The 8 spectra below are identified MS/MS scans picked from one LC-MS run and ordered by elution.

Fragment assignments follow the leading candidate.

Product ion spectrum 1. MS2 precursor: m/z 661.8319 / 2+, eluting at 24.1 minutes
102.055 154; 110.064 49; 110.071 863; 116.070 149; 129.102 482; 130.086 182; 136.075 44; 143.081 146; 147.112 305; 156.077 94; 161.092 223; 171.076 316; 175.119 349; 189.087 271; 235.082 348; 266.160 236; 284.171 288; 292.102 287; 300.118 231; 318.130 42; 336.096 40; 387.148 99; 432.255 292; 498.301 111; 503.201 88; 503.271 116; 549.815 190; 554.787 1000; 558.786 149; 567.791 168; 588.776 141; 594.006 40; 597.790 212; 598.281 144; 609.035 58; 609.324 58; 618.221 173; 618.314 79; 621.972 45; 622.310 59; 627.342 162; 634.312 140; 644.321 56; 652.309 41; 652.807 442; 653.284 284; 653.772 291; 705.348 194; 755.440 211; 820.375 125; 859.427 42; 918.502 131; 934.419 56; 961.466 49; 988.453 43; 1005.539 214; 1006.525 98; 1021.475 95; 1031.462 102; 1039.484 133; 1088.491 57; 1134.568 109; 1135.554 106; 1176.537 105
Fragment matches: 102.055 imm E; 110.071 imm H; 129.102 y1-18; 130.086 y1-17; 136.075 imm Y; 147.112 y1; 161.092 a2; 171.076 b2-18; 189.087 b2; 266.160 y2-18; 284.171 y2; 300.118 b3-18; 318.130 b3; 387.148 b4-18; 498.301 y4; 503.271 y8(2+); 558.786 y9-18(2+); 567.791 y9(2+); 588.776 b10(2+); 609.324 y5-18; 618.314 y10(2+); 627.342 y5; 755.440 y6; 918.502 y7; 1005.539 y8; 1021.475 b9-18; 1039.484 b9; 1134.568 y9; 1176.537 b10
Rank 1: STESYKETLHK
Estimated probability: 0.99

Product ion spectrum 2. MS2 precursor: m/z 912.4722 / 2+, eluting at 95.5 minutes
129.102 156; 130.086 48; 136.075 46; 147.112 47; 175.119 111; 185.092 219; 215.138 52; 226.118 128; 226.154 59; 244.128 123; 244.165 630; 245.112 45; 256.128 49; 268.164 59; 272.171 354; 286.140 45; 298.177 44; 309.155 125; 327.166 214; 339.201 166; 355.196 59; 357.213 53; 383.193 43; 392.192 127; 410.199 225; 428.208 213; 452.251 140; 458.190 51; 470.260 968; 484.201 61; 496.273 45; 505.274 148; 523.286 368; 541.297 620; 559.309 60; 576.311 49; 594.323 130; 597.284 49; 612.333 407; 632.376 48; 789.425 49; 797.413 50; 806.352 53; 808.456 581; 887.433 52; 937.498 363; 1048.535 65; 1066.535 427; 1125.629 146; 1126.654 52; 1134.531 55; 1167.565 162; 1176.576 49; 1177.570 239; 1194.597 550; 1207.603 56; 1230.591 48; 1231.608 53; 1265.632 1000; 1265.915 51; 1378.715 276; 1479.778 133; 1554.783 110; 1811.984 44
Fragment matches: 129.102 y1-18; 130.086 y1-17; 147.112 y1; 215.138 internal-TL; 226.118 b3-18; 226.154 y2-18; 244.128 b3; 244.165 y2; 268.164 internal-PVA; 327.166 b4-18; 339.201 internal-PVAA; 355.196 y3-18; 428.208 b5-18; 452.251 y4-18; 470.260 y4; 484.201 internal-QEEP; 523.286 y5-18; 541.297 y5; 559.309 b6; 594.323 y6-18; 612.333 y6; 808.456 y8; 937.498 y9; 1048.535 y10-18; 1066.535 y10; 1176.576 y11-18; 1177.570 y11-17; 1194.597 y11; 1265.632 y12; 1378.715 y13
Rank 1: AATTTLAQEEPVAAPEPK
Estimated probability: 0.99

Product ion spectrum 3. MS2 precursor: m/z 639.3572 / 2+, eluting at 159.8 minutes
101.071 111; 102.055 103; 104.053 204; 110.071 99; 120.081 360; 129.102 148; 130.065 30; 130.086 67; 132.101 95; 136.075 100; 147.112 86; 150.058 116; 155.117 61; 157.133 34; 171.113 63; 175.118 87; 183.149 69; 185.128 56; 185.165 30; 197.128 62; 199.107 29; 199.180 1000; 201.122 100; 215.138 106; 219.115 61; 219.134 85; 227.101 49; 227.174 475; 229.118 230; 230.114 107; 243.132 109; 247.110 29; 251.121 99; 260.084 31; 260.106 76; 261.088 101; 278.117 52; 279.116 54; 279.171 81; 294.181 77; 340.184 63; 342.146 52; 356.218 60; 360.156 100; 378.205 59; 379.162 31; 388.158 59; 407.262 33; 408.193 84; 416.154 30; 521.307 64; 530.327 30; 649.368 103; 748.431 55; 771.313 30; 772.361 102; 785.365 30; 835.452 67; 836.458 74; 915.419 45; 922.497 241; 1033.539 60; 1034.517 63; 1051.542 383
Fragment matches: 101.071 imm Q; 102.055 imm E; 120.081 imm F; 129.102 y1-18; 130.086 y1-17; 147.112 y1; 199.180 a2; 215.138 internal-LE-28; 227.174 b2; 243.132 internal-LE; 294.181 y2; 356.218 b3; 407.262 y3; 521.307 y4; 649.368 y5; 748.431 y6; 835.452 y7; 922.497 y8; 1033.539 y9-18; 1034.517 y9-17; 1051.542 y9
Rank 1: LLESSVQNLFK
Estimated probability: 0.99

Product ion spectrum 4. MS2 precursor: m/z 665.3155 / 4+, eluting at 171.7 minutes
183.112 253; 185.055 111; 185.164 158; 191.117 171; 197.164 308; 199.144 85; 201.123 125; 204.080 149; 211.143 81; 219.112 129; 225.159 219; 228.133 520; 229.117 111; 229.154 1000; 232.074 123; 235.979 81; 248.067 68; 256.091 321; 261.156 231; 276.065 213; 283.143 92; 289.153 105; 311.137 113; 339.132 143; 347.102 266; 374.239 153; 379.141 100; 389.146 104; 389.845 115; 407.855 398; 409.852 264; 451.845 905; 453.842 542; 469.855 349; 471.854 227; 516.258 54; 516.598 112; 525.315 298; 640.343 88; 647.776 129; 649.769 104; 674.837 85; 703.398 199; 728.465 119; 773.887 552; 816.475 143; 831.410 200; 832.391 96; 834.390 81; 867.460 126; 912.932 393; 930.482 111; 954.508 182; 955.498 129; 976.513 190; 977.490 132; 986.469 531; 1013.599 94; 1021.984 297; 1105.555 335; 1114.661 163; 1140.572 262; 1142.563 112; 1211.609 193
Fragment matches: 228.133 b3; 347.102 internal-DC[Carbamidomethyl]A; 379.141 internal-C[Carbamidomethyl]AF; 389.146 internal-LDC[Carbamidomethyl]; 516.258 y14(3+); 525.315 y4; 640.343 y5; 674.837 y12(2+); 773.887 y14(2+); 831.410 y15(2+); 834.390 b8; 867.460 y8; 912.932 y16(2+); 954.508 y9; 986.469 y17(2+); 1021.984 y18(2+); 1140.572 y10; 1211.609 y11
Rank 1: GAVLDC[Carbamidomethyl]AFYDPTHAWSGGLDHQLK
Estimated probability: 0.99

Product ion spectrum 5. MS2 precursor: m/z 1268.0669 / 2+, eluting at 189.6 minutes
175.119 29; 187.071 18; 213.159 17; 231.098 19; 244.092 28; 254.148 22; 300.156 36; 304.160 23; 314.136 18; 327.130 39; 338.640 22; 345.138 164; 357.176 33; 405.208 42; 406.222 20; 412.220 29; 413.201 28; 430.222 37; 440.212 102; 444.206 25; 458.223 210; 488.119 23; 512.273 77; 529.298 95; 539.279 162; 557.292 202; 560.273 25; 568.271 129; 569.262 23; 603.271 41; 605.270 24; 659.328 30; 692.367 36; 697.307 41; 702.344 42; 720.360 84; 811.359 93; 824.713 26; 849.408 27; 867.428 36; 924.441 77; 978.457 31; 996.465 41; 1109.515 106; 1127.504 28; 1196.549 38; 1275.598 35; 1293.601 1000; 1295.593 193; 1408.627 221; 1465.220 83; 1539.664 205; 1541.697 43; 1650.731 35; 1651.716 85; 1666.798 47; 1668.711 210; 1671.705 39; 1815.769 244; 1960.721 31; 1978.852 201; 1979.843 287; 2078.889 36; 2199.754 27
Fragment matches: 175.119 y1; 187.071 internal-GE; 213.159 internal-LV; 231.098 internal-TE; 244.092 internal-NE; 300.156 internal-GEL; 304.160 y2; 327.130 b4-18; 345.138 b4; 357.176 internal-LNE; 405.208 y3; 440.212 b5-18; 458.223 b5; 529.298 a6; 539.279 b6-18; 557.292 b6; 568.271 y4; 697.307 y5; 702.344 b7-18; 720.360 b7; 811.359 y6; 849.408 b8-18; 867.428 b8; 924.441 y7; 978.457 b9-18; 996.465 b9; 1109.515 y9; 1127.504 b10; 1196.549 y10; 1275.598 y11-18; 1293.601 y11; 1408.627 y12; 1539.664 y13; 1668.711 y14; 1815.769 y15; 1978.852 y16; 1979.843 y16+i
Rank 1: TGGELVYFEMDPSGQLNEYTER
Estimated probability: 0.99

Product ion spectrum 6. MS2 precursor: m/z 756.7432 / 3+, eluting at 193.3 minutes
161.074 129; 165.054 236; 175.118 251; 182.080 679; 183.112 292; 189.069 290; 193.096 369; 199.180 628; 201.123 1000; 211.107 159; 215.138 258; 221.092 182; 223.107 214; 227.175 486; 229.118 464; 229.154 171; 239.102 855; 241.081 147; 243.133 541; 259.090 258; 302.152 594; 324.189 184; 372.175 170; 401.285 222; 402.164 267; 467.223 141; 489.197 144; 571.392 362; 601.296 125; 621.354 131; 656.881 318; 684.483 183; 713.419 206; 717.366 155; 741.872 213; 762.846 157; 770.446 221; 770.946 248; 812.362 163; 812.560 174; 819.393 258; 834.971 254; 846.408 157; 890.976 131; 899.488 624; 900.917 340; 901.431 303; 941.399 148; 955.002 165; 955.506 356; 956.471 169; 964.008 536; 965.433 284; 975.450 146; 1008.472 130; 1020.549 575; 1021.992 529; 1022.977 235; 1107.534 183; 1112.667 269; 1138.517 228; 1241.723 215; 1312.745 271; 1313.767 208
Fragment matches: 175.118 y1; 199.180 internal-II-28; 201.123 a2; 211.107 b2-18; 215.138 internal-LE-28; 227.175 internal-II; 229.118 b2; 241.081 internal-EE-18; 243.133 internal-LE; 259.090 internal-EE; 324.189 b3-18; 372.175 internal-LEE; 401.285 y3; 571.392 y5; 621.354 y11(2+); 656.881 y12(2+); 684.483 y6; 713.419 y13(2+); 770.446 y14(2+); 770.946 y14(2+)+i; 812.560 y7; 834.971 y15(2+); 890.976 y16-17(2+); 899.488 y16(2+); 955.002 y17-18(2+); 955.506 y17-17(2+); 956.471 b8; 964.008 y17(2+); 1020.549 y18(2+); 1112.667 y10; 1138.517 b10-18; 1241.723 y11; 1312.745 y12
Rank 1: EVLEEENLAENADKLGIILR
Estimated probability: 0.99

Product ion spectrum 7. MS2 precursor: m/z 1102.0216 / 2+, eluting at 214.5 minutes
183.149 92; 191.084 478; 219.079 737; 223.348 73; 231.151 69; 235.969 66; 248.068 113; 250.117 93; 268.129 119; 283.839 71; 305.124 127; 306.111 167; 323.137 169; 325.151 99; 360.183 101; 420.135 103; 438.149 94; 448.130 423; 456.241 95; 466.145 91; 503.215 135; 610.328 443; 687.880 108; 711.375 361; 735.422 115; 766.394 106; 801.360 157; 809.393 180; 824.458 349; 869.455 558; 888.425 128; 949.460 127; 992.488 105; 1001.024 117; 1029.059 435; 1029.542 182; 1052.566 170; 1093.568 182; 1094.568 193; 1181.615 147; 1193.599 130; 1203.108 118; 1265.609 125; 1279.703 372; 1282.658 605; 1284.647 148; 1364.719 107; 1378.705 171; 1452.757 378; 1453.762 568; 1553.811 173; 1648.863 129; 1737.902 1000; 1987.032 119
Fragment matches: 191.084 a2; 219.079 b2; 248.068 internal-SC[Carbamidomethyl]; 306.111 b3; 360.183 y4; 438.149 a4; 448.130 b4-18; 456.241 y5-17; 466.145 b4; 610.328 y6; 711.375 y7; 824.458 y8; 869.455 y17(2+); 949.460 y18(2+); 1052.566 y10; 1181.615 y11; 1282.658 y12; 1378.705 y13-17; 1452.757 y14; 1453.762 y14+i; 1553.811 y15; 1737.902 y17
Rank 1: SMSC[Carbamidomethyl]PSTGLTEDILTHIGNVA
Estimated probability: 0.99

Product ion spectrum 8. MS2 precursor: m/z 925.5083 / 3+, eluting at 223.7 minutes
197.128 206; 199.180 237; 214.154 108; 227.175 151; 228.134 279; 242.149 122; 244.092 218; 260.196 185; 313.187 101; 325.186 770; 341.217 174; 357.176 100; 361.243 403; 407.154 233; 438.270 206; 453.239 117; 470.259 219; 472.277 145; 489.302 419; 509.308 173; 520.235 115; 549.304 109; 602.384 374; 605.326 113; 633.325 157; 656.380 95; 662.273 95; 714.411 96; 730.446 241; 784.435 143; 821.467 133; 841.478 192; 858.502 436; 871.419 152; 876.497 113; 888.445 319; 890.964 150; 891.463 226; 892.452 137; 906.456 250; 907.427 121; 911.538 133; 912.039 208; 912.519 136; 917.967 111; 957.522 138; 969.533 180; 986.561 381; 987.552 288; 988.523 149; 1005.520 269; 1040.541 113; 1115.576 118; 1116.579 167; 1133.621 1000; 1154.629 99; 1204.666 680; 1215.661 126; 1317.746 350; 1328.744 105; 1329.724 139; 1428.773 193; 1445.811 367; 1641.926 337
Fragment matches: 197.128 internal-PV; 199.180 a2; 214.154 internal-QL-28; 227.175 b2; 228.134 internal-IN; 242.149 internal-QL; 244.092 internal-NE; 260.196 y2; 313.187 internal-QLA; 325.186 internal-VQP; 341.217 b3; 357.176 internal-INE; 361.243 y3; 407.154 internal-NEY; 438.270 internal-PVQL; 470.259 b4; 472.277 y4-17; 489.302 y4; 509.308 internal-PVQLA; 520.235 internal-INEY; 602.384 y5; 605.326 a5; 633.325 b5; 730.446 y6; 821.467 y14(2+); 841.478 y7-17; 858.502 y7; 876.497 y15-18(2+); 888.445 b8-18; 906.456 b8; 969.533 y8-17; 986.561 y8; 1005.520 b9; 1115.576 b10-18; 1133.621 y9; 1204.666 y10; 1317.746 y11; 1428.773 y12-17; 1445.811 y12; 1641.926 y14
Rank 1: LINEYSSVVQPVQLAFQQQIQTLK
Estimated probability: 0.99

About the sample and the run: Sample source (organism): Homo sapiens. The sample: strain: K562; treatment: none (nuclear proteome); extract: nuclear extract, FASP digest; method: label-free, UPS2 spike-in. For these spectra the fragmentation method was HCD.